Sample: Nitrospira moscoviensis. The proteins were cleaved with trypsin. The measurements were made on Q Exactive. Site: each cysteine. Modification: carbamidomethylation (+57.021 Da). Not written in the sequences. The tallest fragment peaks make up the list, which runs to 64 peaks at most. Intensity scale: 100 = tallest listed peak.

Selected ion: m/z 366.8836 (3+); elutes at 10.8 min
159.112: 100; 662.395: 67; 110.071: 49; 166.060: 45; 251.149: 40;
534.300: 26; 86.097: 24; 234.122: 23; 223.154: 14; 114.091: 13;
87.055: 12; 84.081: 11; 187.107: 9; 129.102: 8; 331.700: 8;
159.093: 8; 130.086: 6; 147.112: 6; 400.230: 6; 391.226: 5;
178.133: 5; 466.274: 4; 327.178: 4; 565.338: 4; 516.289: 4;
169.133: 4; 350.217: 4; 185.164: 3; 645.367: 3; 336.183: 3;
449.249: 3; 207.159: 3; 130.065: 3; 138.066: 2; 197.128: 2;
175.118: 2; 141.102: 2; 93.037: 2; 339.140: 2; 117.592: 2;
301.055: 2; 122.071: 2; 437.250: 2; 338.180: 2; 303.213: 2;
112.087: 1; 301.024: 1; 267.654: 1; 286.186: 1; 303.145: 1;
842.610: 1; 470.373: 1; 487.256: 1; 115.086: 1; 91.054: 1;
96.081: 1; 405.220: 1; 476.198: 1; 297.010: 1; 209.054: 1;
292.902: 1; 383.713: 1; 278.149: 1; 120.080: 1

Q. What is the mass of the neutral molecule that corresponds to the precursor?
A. Using (m/z − 1.00728) × 3, the mass is 1097.629 Da.

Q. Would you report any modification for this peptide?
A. None to report.

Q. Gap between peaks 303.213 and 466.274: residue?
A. The match is tyrosine (Y): gap 163.061, residue mass 163.063.

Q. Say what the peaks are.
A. y1 147.112, y2 303.213, y3 466.274, y4 565.338, y5 662.395, y5(2+) 331.700, y6(2+) 400.230, b2 187.107, b4 437.250, b5 534.300, b5(2+) 267.654, y1-H2O 129.102, y1-NH3 130.086, y2-NH3 286.186, y3-NH3 449.249, y5-NH3 645.367, b5-H2O 516.289, a2 159.112, int. PV-CO 169.133, int. PV 197.128, int. IH-CO 223.154, int. IH 251.149, int. VIH 350.217, imm K-NH3 84.081, imm L/I 86.097, imm H 110.071, imm R-NH3 112.087

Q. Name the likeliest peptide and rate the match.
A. SVIHPVYRK 99%

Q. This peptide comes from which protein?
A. Small ribosomal subunit protein uS17 (rpsQ, A0A0K2G9L5), residues 30 to 38.